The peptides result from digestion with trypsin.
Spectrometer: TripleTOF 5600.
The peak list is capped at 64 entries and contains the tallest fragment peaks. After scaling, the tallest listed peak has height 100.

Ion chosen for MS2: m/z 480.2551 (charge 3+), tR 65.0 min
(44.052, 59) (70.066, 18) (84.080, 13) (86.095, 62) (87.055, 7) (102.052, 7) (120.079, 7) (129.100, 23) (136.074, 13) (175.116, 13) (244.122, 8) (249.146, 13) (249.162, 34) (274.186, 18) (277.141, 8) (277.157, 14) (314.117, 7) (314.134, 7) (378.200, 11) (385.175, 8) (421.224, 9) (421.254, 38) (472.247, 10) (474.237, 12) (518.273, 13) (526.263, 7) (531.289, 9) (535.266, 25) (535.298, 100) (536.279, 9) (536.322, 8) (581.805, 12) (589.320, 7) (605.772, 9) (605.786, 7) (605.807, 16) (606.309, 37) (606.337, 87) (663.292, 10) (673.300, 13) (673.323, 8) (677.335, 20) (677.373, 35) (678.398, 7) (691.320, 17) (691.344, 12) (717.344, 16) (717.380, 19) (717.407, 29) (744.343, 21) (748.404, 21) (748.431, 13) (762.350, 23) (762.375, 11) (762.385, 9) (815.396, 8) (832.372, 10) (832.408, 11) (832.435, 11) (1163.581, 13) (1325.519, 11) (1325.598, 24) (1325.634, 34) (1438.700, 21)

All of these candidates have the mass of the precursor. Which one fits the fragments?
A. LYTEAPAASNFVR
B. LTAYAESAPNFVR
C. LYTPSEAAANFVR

C. In terms of matched b and y ions, the counts are 9 for A, 5 for B and 14 for C.

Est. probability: 99%
Annotation: 175.116 y1 | 274.186 y2 | 421.254 y3 | 535.298 y4 | 606.337 y5 | 677.373 y6 | 748.404 y7 | 531.289 y10++ | 581.805 y11++ | 1325.634 y12 | 277.157 b2 | 378.200 b3 | 691.320 b6 | 762.375 b7 | 518.273 y4-NH3 | 589.320 y5-NH3 | 673.323 b6-H2O | 744.343 b7-H2O | 815.396 b8-H2O | 249.162 a2 | 474.237 p-H2O+++ | 314.134 internal-PSE | 385.175 internal-PSEA | 70.066 P immonium | 86.095 L/I immonium | 87.055 N immonium | 102.052 E immonium | 120.079 F immonium | 136.074 Y immonium